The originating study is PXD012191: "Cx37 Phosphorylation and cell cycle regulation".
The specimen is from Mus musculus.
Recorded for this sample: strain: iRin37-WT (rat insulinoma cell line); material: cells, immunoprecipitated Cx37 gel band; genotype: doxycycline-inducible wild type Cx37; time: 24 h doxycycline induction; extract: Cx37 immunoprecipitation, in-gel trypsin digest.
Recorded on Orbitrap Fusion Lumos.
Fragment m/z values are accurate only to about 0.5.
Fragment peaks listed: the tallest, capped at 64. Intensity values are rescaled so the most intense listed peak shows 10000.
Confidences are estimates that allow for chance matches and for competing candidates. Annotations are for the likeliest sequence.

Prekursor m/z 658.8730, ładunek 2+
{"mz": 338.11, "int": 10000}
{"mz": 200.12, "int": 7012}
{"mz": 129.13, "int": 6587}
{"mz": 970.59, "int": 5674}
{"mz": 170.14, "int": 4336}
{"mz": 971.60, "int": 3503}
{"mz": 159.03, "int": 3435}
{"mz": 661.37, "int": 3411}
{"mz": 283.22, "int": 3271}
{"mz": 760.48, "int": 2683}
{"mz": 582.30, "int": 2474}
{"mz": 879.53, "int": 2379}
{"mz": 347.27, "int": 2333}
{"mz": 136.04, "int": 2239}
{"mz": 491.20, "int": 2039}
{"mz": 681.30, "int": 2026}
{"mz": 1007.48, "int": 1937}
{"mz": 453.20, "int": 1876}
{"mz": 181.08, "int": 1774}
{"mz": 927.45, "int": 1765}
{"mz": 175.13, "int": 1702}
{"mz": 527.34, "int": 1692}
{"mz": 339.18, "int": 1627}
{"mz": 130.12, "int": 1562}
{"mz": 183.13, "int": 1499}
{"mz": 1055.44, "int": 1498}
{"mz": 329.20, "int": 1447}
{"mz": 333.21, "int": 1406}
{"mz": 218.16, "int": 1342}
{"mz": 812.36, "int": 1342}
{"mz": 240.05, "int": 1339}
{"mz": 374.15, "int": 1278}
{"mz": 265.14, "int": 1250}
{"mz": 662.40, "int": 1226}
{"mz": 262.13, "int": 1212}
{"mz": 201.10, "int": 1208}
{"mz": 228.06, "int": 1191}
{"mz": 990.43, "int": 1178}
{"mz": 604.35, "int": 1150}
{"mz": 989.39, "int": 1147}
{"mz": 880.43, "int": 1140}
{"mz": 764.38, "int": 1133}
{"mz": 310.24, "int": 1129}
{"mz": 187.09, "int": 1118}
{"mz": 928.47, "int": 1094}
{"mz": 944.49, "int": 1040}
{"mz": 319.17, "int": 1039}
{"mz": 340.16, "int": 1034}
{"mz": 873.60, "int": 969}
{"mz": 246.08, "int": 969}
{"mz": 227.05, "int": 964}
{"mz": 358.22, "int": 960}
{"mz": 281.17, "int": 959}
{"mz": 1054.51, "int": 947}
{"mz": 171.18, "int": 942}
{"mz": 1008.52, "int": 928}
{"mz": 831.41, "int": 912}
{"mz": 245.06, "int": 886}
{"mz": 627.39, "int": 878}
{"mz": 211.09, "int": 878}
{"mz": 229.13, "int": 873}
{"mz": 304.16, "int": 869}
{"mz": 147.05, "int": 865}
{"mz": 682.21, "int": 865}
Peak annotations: 147.05 y1 | 333.21 y2 | 491.20 y4 | 604.35 y5 | 661.37 y6 | 760.48 y7 | 873.60 y8 | 970.59 y9 | 200.12 b2 | 347.27 b3 | 129.13 y1-H2O | 183.13 b2-NH3 | 329.20 b3-H2O | 319.17 a3 | 159.03 Imm-W | 662.40 y6 M+1 | 971.60 y9 M+1
Best match: AKM(ox)PIVGLGTWK
Confidence in the match: low
Lower-ranked matches: AKM(ox)PLVGLGTWK (low)
Leucine and isoleucine cannot be told apart here.